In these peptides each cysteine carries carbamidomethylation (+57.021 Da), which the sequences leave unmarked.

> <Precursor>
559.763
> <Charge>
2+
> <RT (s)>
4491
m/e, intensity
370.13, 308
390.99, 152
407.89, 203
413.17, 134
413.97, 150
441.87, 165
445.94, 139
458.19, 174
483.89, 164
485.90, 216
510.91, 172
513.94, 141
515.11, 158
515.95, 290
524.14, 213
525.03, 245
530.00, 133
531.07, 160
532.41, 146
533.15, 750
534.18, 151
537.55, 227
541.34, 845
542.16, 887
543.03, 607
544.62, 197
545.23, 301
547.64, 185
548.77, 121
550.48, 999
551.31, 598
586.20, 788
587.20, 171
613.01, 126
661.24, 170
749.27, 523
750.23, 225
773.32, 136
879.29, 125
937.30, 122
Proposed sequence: VNMLQYSTY - 95%
Mods: none; Chemical formula: C50H75N11O16S; Calculated mass: 1117.5114 Da; Share of listed intensity explained: 37%; Source protein: Acetyl-coenzyme A carboxylase carboxyl transferase subunit alpha (accA, P0ABD6); Protein positions: 217-225; Species: Escherichia coli; Peptide ends: one end was not made by the enzyme; Order not fixed by the main ion series: V1-L4, S7-T8
Interpreted peaks:
370.13 y(3)
458.19 b(4)
533.15 y(4)
534.18 y(4) isotope
550.48 prec-H2O(2+)
586.20 b(5)
587.20 b(5) isotope
661.24 y(5)
749.27 b(6)
750.23 b(6) isotope
937.30 b(8)

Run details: Organism(s): Escherichia coli. Proteolysis was carried out with trypsin. Spectra were acquired by CID fragmentation. Fragment m/z values are accurate only to about 0.5.